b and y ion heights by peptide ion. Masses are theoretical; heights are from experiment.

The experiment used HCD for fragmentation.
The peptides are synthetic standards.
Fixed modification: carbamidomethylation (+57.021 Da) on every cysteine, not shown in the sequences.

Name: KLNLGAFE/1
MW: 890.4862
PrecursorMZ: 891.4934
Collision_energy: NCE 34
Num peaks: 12
148.060 11 y1
242.186 19 b2
295.129 68 y2
356.229 58 b3
366.166 9 y3
423.187 9 y4
469.313 71 b4
526.335 36 b5
536.271 11 y5
597.372 100 b6
650.314 15 y6
744.440 54 b7

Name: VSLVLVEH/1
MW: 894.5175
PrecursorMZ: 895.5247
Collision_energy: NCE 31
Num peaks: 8
156.077 66 y1
285.119 75 y2
300.192 100 b3
384.188 53 y3
399.260 88 b4
497.272 54 y4
512.344 72 b5
596.340 24 y5

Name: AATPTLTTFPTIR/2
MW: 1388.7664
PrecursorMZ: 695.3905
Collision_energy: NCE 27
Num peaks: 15
143.081 7 b2
175.119 3 y1
244.129 13 b3
442.230 1 b5
486.303 21 y4
555.314 4 b6
573.830 100 y10(2+)
624.353 24 y11(2+)
633.372 16 y5
656.361 1 b7
734.420 23 y6
835.467 50 y7
948.551 21 y8
1049.599 14 y9
1146.652 33 y10

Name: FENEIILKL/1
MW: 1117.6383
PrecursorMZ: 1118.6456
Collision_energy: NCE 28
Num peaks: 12
260.197 13 y2
277.118 6 b2
373.281 12 y3
391.161 15 b3
486.365 23 y4
520.204 71 b4
599.449 10 y5
633.288 100 b5
728.492 3 y6
746.372 76 b6
859.456 29 b7
987.551 6 b8

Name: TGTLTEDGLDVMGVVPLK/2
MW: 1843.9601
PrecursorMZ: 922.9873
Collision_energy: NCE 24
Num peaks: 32
147.113 5 y1
159.076 2 b2
260.124 20 b3
260.197 2 y2
357.250 100 y3
373.208 10 b4
456.318 41 y4
474.256 9 b5
555.386 3 y5
603.298 8 b6
612.408 18 y6
718.325 12 b7
736.887 3 y14(2+)
743.448 22 y7
775.347 3 b8
793.429 7 y15(2+)
842.517 10 y8
843.953 3 y16(2+)
888.431 7 b9
957.544 32 y9
1003.458 8 b10
1070.628 9 y10
1102.526 9 b11
1127.649 33 y11
1233.567 5 b12
1242.676 43 y12
1290.588 3 b13
1371.719 39 y13
1389.657 14 b14
1472.766 47 y14
1488.725 19 b15
1585.851 5 y15

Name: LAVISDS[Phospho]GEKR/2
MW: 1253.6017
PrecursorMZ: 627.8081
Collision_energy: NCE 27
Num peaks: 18
175.119 19 y1
185.128 73 b2
284.197 100 b3
303.214 25 y2
397.281 13 b4
429.671 13 y7(2+)
484.313 4 b5
486.213 60 y8(2+)
489.278 11 y4
535.748 76 y9(2+)
571.266 37 y10(2+)
599.340 7 b6
656.276 19 y5
771.303 11 y6
858.335 93 y7
952.402 3 b9
971.419 55 y8
1070.488 17 y9

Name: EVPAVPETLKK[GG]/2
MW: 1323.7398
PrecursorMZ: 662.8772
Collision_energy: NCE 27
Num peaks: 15
229.118 5 b2
261.156 2 y1
389.251 2 y2
397.208 9 b4
415.243 4 y6(2+)
464.777 4 y7(2+)
496.277 10 b5
502.335 1 y3
548.822 74 y9(2+)
603.382 2 y4
732.425 1 y5
829.478 100 y6
928.546 7 y7
999.583 4 y8
1096.636 15 y9

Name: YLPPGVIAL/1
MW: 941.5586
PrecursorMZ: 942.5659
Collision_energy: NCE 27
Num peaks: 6
277.155 2 b2
569.366 3 y6
627.350 7 b6
666.419 100 y7
740.434 7 b7
811.471 4 b8

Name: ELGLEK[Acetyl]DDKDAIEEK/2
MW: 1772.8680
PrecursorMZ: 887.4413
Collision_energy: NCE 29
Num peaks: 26
147.113 28 y1
243.134 9 b2
276.155 46 y2
300.155 43 b3
405.198 40 y3
413.239 8 b4
518.282 9 y4
542.282 6 b5
589.319 21 y5
616.804 15 y10(2+)
681.325 28 y11(2+)
704.346 16 y6
712.388 5 b6
737.867 24 y12(2+)
766.378 100 y13(2+)
822.920 21 y14(2+)
832.441 20 y7
947.468 20 y8
1062.495 37 y9
1185.563 9 b10
1232.600 40 y10
1256.600 24 b11
1361.643 40 y11
1369.685 19 b12
1498.727 6 b13
1531.749 8 y13